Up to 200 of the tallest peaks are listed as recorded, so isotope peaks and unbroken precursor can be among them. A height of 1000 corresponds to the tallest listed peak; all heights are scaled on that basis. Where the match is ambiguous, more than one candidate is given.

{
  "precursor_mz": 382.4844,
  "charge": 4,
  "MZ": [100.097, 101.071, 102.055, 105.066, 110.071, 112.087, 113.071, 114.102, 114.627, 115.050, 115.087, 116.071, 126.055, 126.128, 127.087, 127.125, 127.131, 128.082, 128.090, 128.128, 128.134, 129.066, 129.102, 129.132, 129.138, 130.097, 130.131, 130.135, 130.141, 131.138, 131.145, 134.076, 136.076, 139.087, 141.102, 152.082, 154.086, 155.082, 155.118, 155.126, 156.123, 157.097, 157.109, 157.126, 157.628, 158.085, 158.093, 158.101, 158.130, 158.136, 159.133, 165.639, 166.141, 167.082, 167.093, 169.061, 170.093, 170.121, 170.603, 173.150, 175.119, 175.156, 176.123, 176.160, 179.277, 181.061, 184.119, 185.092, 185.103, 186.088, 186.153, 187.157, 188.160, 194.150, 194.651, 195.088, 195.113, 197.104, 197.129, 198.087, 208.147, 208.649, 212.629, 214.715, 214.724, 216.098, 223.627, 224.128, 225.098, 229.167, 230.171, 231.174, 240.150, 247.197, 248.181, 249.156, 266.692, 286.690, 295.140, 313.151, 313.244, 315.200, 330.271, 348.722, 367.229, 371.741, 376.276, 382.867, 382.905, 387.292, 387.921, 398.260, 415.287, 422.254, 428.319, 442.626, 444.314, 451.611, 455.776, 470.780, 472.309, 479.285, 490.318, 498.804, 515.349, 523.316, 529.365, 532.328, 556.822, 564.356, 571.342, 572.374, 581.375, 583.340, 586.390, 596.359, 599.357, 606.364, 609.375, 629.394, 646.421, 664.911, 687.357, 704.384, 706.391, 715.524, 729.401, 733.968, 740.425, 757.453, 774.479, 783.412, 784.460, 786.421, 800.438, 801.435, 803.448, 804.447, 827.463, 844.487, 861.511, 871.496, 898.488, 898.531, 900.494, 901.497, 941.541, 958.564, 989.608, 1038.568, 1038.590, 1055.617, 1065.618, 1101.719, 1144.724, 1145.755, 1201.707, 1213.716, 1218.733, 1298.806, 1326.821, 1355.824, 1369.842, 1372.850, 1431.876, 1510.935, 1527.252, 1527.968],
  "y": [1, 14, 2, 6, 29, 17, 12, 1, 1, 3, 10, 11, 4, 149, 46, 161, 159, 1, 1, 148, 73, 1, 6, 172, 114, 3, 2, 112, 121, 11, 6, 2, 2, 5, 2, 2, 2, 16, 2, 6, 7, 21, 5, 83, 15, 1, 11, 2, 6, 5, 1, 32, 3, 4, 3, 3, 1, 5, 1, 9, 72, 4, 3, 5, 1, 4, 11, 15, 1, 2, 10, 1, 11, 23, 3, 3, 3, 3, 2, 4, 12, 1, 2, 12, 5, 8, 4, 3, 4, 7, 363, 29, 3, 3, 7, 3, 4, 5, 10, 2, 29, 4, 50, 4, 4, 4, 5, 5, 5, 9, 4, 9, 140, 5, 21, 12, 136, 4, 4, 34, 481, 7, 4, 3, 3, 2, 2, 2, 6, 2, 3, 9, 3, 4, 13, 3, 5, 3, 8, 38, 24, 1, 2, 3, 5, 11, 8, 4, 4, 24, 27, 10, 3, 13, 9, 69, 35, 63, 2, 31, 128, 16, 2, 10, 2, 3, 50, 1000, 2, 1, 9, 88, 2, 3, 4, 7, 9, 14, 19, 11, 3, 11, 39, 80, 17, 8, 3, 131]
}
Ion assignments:
y1	175.119
y2++	266.692
y4	646.421
y5	774.479
y6	861.511
y7	958.564
y8	1055.617
y9++	556.822
b2	415.287
b2++	208.147
b3	472.309
b10+++	451.611
y1-H2O	157.109
y1-NH3	158.093
y2-NH3	515.349
y3-NH3	572.374
y3-NH3++	286.690
y4-NH3	629.394
y4-NH3++	315.200
y5-NH3	757.453
y6-NH3	844.487
y6-H2O++	422.254
y7-NH3	941.541
y7-H2O++	470.780
y8-NH3	1038.590
b2-NH3	398.260
a1	330.271
a2	387.292
a3	444.314
internal GG	115.050
internal GP-CO	127.087
internal GP	155.082
internal PS-CO	157.097
internal PS-H2O	167.082
internal PS	185.092
internal QG	186.088
internal PP	195.113
internal SQ-H2O	198.087
internal SQ	216.098
internal PSQ-H2O	295.140
internal PSQ	313.151
immonium Q	101.071
immonium R-NH3	112.087
whole tag	230.171
reporter	126.128
reporter	127.125
reporter	127.131
reporter	128.128
reporter	128.134
reporter	129.132
reporter	129.138
reporter	130.131
reporter	130.135
reporter	130.141
reporter	131.138
reporter	131.145
y1 isotope	176.123
b2++ isotope	208.649
whole tag isotope	231.174
Top hit: [TMT6plex]-KGGPPSQGGK[TMT6plex]R
Assignment confidence: high
Other contenders: n/a
Modified residues: a TMT 6/10/11-plex tag on the N-terminus and a TMT 6/10/11-plex tag on K10 | Chemical formula: C60[13C]8H117N19[15N]2O18 | Calculated mass: 1525.9095 Da | Mass error: -0.6 ppm | Matched intensity: 77% | Organism: Homo sapiens | Measured neutral mass: 1525.908 Da | Order not fixed by the main ion series: K1-G2

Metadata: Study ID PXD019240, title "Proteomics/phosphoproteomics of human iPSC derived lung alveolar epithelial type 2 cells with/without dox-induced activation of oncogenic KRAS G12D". The sample analysed here came from Homo sapiens. Conditions of this sample: strain: iPSC line with NKX2-1 GFP and SFTPC tdTomato reporters; material: iPSC-derived alveolar epithelial type 2 cells; genotype: doxycycline-inducible KRAS G12D in AAVS1; extract: phosphopeptide enrichment; tmt mix: doxycycline vs vehicle. The protease used was trypsin. Spectra were acquired on Q Exactive HF-X. Where isotope peaks gave a fragment's charge, it was converted to its singly charged m/z.